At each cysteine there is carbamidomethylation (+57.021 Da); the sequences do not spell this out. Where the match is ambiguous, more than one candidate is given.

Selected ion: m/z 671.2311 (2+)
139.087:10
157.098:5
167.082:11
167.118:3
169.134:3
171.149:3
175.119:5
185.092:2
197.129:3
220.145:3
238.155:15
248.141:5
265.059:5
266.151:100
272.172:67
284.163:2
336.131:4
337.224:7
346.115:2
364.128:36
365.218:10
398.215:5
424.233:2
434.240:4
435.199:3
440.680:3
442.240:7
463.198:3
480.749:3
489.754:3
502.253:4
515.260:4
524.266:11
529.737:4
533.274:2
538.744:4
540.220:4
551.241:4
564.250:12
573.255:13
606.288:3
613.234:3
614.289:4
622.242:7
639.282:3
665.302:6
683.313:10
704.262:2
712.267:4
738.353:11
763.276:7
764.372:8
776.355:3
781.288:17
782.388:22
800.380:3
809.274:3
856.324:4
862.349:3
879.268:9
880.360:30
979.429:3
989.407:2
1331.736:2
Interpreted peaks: 167.082 b2-H3PO4 | 169.134 internal PV-CO | 175.119 y1 | 197.129 internal PV | 265.059 b2 | 266.151 b3-H3PO4 | 272.172 y2 | 336.131 a3 | 346.115 b3-H2O | 364.128 b3 | 365.218 b4-H3PO4 | 435.199 a4 | 440.680 y8-H3PO4++ | 442.240 y4-H3PO4 | 463.198 b4 | 538.744 y10-H3PO4++ | 540.220 y4 | 614.289 y6-H3PO4 | 622.242 p-H3PO4++ | 704.262 b7-H3PO4 | 712.267 y6 | 781.288 y7-H3PO4 | 879.268 y7 | 880.360 y8-H3PO4 | 979.429 y9-H3PO4
Proposed sequence: S(ph)PVVS(ph)GDTS(ph)PR
Confidence in the match: 0.90
Lower-ranked matches: S(ph)PVVS(ph)GDT(ph)SPR 0.05
Same sequence; the site is what is uncertain.
Modifications: phosphorylation on S1, phosphorylation on S5 and phosphorylation on S9; Chemical formula: C45H79N14O27P3; Theoretical neutral mass: 1340.4452 Da; Precursor mass error: +1.8 ppm; Explained intensity: 61%; Backbone bonds with an ion: 7 of 10; Protein: Microtubule-associated protein tau (MAPT, P10636); Protein's organism: Homo sapiens; Order not fixed by the main ion series: S1-P2, G6-D7, T8-S9

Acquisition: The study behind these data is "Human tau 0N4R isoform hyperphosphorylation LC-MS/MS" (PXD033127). The sample analysed here came from Homo sapiens. The sample: material: recombinant tau 0N4R protein; genotype: wild type tau; treatment: PKA then GSK-3beta phosphorylation. The proteins had been digested by trypsin. Spectra from Q Exactive.